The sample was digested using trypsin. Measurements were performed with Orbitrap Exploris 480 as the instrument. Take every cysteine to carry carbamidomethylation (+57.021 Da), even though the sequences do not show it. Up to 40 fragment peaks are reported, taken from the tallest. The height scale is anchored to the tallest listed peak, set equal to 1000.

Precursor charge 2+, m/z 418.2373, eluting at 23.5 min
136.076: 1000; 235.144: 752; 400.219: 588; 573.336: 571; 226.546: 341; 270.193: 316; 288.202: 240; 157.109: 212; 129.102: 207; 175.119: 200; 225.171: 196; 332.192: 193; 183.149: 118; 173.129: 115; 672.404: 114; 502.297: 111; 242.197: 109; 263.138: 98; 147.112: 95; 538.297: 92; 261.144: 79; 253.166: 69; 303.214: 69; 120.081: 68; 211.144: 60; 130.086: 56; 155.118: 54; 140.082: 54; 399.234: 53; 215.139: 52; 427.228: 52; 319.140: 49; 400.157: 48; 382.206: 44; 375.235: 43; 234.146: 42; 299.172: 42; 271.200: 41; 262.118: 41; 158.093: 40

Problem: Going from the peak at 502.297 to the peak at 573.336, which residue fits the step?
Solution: The difference is 71.039, which corresponds to alanine (A), residue mass 71.037.

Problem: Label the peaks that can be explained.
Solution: 129.10: y1-H2O+ | 130.09: y1-NH3+ | 136.08: Imm-Y | 147.11: y1+ | 235.14: a2+ | 263.14: b2+ | 299.17: internal IGQ | 332.19: y3+ | 502.30: y5+ | 573.34: y6+ | 672.40: y7+

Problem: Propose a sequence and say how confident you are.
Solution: YVAGIGQK, probability 99%

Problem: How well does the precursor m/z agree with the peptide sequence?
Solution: A theoretical m/z of 418.2373 puts the error at +0.1 ppm.